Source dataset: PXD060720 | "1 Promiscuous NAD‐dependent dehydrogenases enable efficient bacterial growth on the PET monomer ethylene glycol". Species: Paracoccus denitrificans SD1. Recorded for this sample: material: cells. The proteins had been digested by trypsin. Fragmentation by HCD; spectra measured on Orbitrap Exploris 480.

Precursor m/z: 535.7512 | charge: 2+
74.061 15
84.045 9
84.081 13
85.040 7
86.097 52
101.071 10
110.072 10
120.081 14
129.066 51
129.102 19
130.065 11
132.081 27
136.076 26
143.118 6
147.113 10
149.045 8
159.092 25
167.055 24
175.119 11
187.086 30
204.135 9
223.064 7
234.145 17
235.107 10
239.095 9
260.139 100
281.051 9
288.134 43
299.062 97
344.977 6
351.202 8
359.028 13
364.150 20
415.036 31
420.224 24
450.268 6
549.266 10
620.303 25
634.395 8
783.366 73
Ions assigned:
y1 +K: 147.113
y2 +S: 234.145
y3 +W: 420.224
y4 +E: 549.266
y5 +A: 620.303
y6 +Y: 783.366
b2 +TW: 288.134
y1-H2O: 129.102
a1: 74.061
a2: 260.139
internal-YA: 235.107
internal-YAE: 364.150
E-H2O immonium: 84.045
K-NH3 immonium: 84.081
Y immonium: 136.076
W immonium: 159.092
Peptide: TWYAEWSK - firm
Modified residues: none
Precursor error: +0.9 ppm
Explained intensity: 49%
Protein match: Dihydrodipicolinate synthase (Pden_4867, A1BBN3)
Residues: 303-310